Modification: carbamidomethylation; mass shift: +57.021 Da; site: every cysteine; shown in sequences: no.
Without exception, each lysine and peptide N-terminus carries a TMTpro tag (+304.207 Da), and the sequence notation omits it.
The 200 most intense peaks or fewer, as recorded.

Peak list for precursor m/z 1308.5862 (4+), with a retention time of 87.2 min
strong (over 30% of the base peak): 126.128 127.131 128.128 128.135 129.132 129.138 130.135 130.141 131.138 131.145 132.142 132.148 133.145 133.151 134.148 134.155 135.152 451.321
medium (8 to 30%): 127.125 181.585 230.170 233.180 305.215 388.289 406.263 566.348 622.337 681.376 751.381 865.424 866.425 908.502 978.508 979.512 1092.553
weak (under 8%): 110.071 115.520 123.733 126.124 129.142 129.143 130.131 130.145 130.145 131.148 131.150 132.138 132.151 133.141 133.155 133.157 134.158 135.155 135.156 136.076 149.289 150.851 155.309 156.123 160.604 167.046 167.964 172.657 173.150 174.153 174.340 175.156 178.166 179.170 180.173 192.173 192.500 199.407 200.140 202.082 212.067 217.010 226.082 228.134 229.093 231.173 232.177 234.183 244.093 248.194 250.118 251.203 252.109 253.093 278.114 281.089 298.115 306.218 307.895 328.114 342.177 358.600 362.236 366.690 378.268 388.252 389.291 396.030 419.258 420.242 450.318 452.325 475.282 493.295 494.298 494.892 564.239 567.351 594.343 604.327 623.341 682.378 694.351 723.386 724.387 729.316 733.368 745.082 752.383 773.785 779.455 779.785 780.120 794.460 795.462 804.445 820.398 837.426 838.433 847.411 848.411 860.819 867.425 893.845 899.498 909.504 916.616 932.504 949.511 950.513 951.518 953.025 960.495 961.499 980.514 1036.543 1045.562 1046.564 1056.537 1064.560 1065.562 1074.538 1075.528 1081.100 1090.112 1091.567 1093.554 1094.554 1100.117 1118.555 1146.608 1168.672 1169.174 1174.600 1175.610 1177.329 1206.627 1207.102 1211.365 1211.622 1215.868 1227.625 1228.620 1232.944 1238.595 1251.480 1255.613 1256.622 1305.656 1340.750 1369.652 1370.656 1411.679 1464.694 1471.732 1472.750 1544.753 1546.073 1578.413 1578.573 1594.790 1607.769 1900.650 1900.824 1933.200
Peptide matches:
1) TSEENINYNS[+79.9663]NNS[+79.9663]NENS[+79.9663]VQDKKS[+79.9663]VEEHNIDDK - very likely, 85%
Mods: phosphorylation on S10, phosphorylation on S13, phosphorylation on S17 and phosphorylation on S23
Calculated monoisotopic mass: 5230.3202 Da
Precursor mass error: -0.9 ppm
Bond coverage: 16 of 31
Organism: Plasmodium falciparum
Neutral mass: 5230.316 Da
Interpreted peaks: 451.321 is y1, 566.348 is y2, 681.376 is y3, 794.460 is y4, 908.502 is y5, 1045.562 is y6, 1174.600 is y7, 406.263 is b1, 493.295 is b2, 622.337 is b3, 751.381 is b4, 865.424 is b5, 978.508 is b6, 1092.553 is b7, 1255.613 is b8, 1369.652 is b9, 1471.732 is y10-H3PO4, 1168.672 is y12-H3PO4++, 475.282 is b2-H2O, 604.327 is b3-H2O, 733.368 is b4-H2O, 847.411 is b5-H2O, 960.495 is b6-H2O, 1074.538 is b7-H2O, 1238.595 is b8-NH3, 378.268 is a1, 594.343 is a3, 723.386 is a4, 837.426 is a5, 950.513 is a6, 1064.560 is a7, 1227.625 is a8, 200.140 is int NI-CO, 226.082 is int EN-H2O, 228.134 is int NI, 229.093 is int NN, 244.093 is int EN, 250.118 is int NY-CO, 252.109 is int HN, 278.114 is int NY, 342.177 is int NIN, 110.071 is immonium H, 136.076 is immonium Y, 305.215 is intact tag, 126.124 is tag reporter, 126.128 is tag reporter, 127.125 is tag reporter, 127.131 is tag reporter, 128.128 is tag reporter, 128.135 is tag reporter, 129.132 is tag reporter, 129.138 is tag reporter, 129.142 is tag reporter, 129.143 is tag reporter, 130.131 is tag reporter, 130.135 is tag reporter, 130.141 is tag reporter, 130.145 is tag reporter, 130.145 is tag reporter, 131.138 is tag reporter, 131.145 is tag reporter, 131.148 is tag reporter, 131.150 is tag reporter, 132.138 is tag reporter, 132.142 is tag reporter, 132.148 is tag reporter, 132.151 is tag reporter, 133.141 is tag reporter, 133.145 is tag reporter, 133.151 is tag reporter, 133.155 is tag reporter, 133.157 is tag reporter, 134.148 is tag reporter, 134.155 is tag reporter, 134.158 is tag reporter, 135.152 is tag reporter, 135.155 is tag reporter, 135.156 is tag reporter, 306.218 is intact tag M+1, 452.325 is y1 M+1, 494.298 is b2 M+1, 567.351 is y2 M+1, 623.341 is b3 M+1, 682.378 is y3 M+1, 724.387 is a4 M+1, 752.383 is b4 M+1, 795.462 is y4 M+1, 838.433 is a5 M+1, 848.411 is b5-H2O M+1, 866.425 is b5 M+1, 867.425 is b5 M+2, 909.504 is y5 M+1, 951.518 is a6 M+1, 961.499 is b6-H2O M+1, 979.512 is b6 M+1, 980.514 is b6 M+2, 1046.564 is y6 M+1, 1065.562 is a7 M+1, 1093.554 is b7 M+1, 1094.554 is b7 M+2, 1169.174 is y12-H3PO4++ M+1, 1175.610 is y7 M+1, 1256.622 is b8 M+1

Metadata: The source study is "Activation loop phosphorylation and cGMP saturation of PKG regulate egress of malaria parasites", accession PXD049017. The biological source of the sample is Plasmodium falciparum 3D7. The sample: strain: 3D7; material: schizonts; treatment: compound 2 for 2 h then washout for 15 min; extract: phosphopeptides (SMOAC TiO2 and Fe-NTA), high pH reversed-phase fraction; tmt mix: PKG-GFP control, pkg T695A and pkg T695E lines (rapamycin treated), 3 biological x 2 technical replicates; fraction: 4. Proteins were subjected to digestion with trypsin. Instrument: Orbitrap Eclipse, HCD.